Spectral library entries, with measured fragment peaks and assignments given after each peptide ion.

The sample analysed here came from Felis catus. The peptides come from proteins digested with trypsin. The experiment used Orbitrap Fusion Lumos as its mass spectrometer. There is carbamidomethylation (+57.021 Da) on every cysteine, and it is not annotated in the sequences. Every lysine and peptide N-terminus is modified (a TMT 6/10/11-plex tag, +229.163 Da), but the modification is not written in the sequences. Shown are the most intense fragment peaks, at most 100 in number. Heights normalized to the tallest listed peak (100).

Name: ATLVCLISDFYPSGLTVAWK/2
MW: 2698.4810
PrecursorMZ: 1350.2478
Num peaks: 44
100.070 8
103.150 11
109.074 10
109.295 9
110.542 10
122.112 9
132.319 10
139.956 12
145.169 11
146.187 12
147.014 11
155.727 13
155.734 13
158.275 12
226.546 12
230.170 56 whole tag
241.439 16
294.401 16
301.207 28 b1
327.131 17
376.276 52 y1
394.501 16
402.255 43 b2
438.234 20
505.303 15
515.340 93 b3
524.091 17
531.358 17
532.954 16
562.355 58 y2
586.416 19 a4
588.808 15
614.408 76 b4
633.393 70 y3
732.462 23 y4
746.446 21 a5
774.439 85 b5
833.508 18 y5
887.522 100 b6
1000.608 41 b7
1187.693 56 y9
1202.668 49 b9
1699.883 21 y13
1884.201 17
ID confidence: 99%

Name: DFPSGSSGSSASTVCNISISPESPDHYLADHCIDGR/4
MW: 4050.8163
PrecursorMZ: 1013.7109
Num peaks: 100
104.881 5
111.740 6
123.883 7
133.043 14 imm(C(cam))
135.538 9
146.075 9
151.070 9
151.686 7
155.272 8
156.335 8
157.954 10
163.386 8
196.072 11
201.124 20 internal TV
207.758 8
214.082 11
227.103 10 internal PE
232.140 100 y2
258.054 11
260.107 11 internal VC
270.146 15
274.528 10
275.081 36 internal CN
275.288 11
314.134 13 internal SPE
345.197 30 b1
347.166 13 y3
354.556 9
360.170 15
380.479 11
388.165 20 internal CNI
396.709 11
436.211 22
444.192 10
445.216 25
464.722 17
473.727 47
480.716 10
492.266 57 b2
503.250 11
512.252 16
517.246 10
526.250 23
542.750 14
551.755 19
552.257 22
553.456 10
560.759 23
587.274 12
596.279 23
605.282 12
620.283 25 y5
635.275 12
676.352 48 b4
679.812 16
733.373 54 b5
736.826 12
757.341 99 y6
784.850 16 y13^2+
785.354 27 y13^2+ isotope
802.396 17 b6-H2O
819.868 13
820.405 44 b6
828.365 23 y14^2+
828.869 26 y14^2+ isotope
872.367 23 y7
879.445 11 a7
889.419 16 b7-H2O
907.442 26 b7
932.911 13
941.413 37 y16^2+
941.916 67 y16^2+ isotope
964.460 37 b8
982.503 15
984.928 36 y17^2+
985.429 50 y17^2+ isotope
1041.479 14 y18^2+
1051.492 38 b9
1056.489 37 y9
1084.982 19 y19^2+
1085.488 72
1110.512 13
1120.511 14 b10-H2O
1125.477 18
1138.519 27 b10
1142.534 22
1209.557 17 b11
1219.546 19 y10
1220.560 22
1279.074 14
1297.602 16
1356.613 27 y11
1357.609 27 y11 isotope
1379.625 32 b13-H2O
1399.629 13
1409.682 11
1458.149 13
1568.680 15 y13
1569.679 17 y13 isotope
1773.105 13
ID confidence: 99%

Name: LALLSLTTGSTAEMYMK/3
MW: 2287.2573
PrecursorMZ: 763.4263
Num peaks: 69
101.370 5
102.055 7 imm(E)
110.071 8
112.636 7
113.085 6
120.081 34
133.043 16
133.083 8
133.863 7
136.075 29 imm(Y)
137.378 7
144.111 7
155.081 25
159.091 27
175.118 9
178.238 44
185.091 10
221.129 20
230.170 60 whole tag
249.123 16
261.159 14
264.631 9
266.141 9
308.175 9
312.314 9
336.626 10
341.800 9
376.275 100 y1
379.454 10
400.200 16
414.292 13 b2
420.744 15
440.094 12
463.306 23
471.314 26
503.826 12
507.316 29 y2
527.376 21 b3
534.344 45
539.338 26
542.350 36
613.620 10
626.375 11
640.458 23 b4
649.372 33
655.433 80
670.379 34 y3
692.419 19
727.489 29 b5
743.430 32
745.411 26
754.500 14
777.388 9
801.417 12 y4
822.562 16 b6-H2O
840.481 32
840.570 18 b6
869.523 17
922.488 11
930.460 26 y5
1070.603 11
1116.599 13
1187.625 20
1235.440 13
1307.671 12
1328.993 10
1350.081 14
1466.598 12
1933.016 12
ID confidence: 99%

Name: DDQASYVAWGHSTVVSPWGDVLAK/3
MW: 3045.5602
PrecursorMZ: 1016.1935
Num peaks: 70
110.071 49 imm(H)
120.081 6
122.059 6
136.075 12 imm(Y)
142.515 6
151.496 7
152.522 6
153.663 6
159.091 35 imm(W)
162.753 9
167.092 8 internal GH-CO
182.651 7
195.088 10 internal GH
197.120 6
227.319 8
230.170 21 whole tag
270.251 7
317.774 9
345.052 8
345.198 10 b1
376.276 41 y1
446.208 17
447.313 44 y2
455.211 10
456.186 13 internal PWGD
460.225 37 b2
555.256 9 internal PWGDV
560.398 39 y3
588.285 14 b3
596.540 8
631.327 10 a4
659.321 11 b4
659.465 34 y4
716.345 14
728.341 14 b5-H2O
730.346 35 b11^2+
746.353 38 b5
759.865 12
764.855 25 b12-H2O^2+
773.860 47 b12^2+
774.488 14 y5
793.367 12
801.377 12
806.373 48
810.381 9
815.380 65 b13-H2O^2+
824.381 18 b13^2+
831.513 39 y6
851.909 12
858.596 8
859.912 20
864.914 20 b14-H2O^2+
881.425 12 a6
909.417 76 b6
923.456 17 b15^2+
980.488 10 a7
1008.484 72 b7
1079.521 100 b8
1114.646 70 y8
1137.043 9 b19^2+
1153.611 10
1194.564 9 b20^2+
1201.676 53 y9
1208.181 8
1265.602 29 b9
1300.749 24 y10
1322.620 55 b10
1399.819 11 y11
1500.856 13 y12
1587.905 12 y13
ID confidence: 99%

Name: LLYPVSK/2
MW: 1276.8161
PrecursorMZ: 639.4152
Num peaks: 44
102.055 11
102.899 8
103.288 8
103.789 9
110.071 19
116.780 9
118.265 9
120.081 32
120.288 11
125.884 10
136.076 19 imm(Y)
142.659 12
149.779 13
151.784 11
175.119 18
178.240 36
198.379 13
212.104 15
224.597 14
230.170 100 whole tag
232.944 15
240.766 13
249.262 14
264.703 17
266.154 13
285.815 14
288.326 17
315.259 24 a1
323.907 17
324.605 16
343.255 37 b1
376.276 56 y1
456.338 37 b2
463.307 17 y2
561.841 14
607.399 54
613.828 26
619.402 50 b3
659.428 60 y4
716.450 20 b4
935.576 19 y6
989.527 20
1119.690 20
1238.739 17
ID confidence: 99%

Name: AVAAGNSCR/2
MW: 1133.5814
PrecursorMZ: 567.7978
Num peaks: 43
107.013 10
109.551 10
117.692 10
118.603 10
118.721 11
141.376 13
144.009 12
144.110 11
172.812 15
175.118 29 y1
184.203 12
196.887 12
202.473 13
204.485 15
215.232 13
223.252 13
230.169 65 whole tag
246.450 16
273.211 18 a1
280.266 15
301.206 37 b1
400.275 44 b2
412.725 16
436.335 17
445.803 16
471.311 33 b3
522.293 31
535.797 21
542.347 27 b4
552.798 19
558.793 22 p-H2O^2+
599.371 18 b5
664.279 22 y6
685.416 16 a6
713.409 22 b6
735.316 47 y7
772.453 16 a7
800.441 32 b7
834.385 47 y8
905.419 21
976.461 51
977.459 100
979.466 62
ID confidence: 99%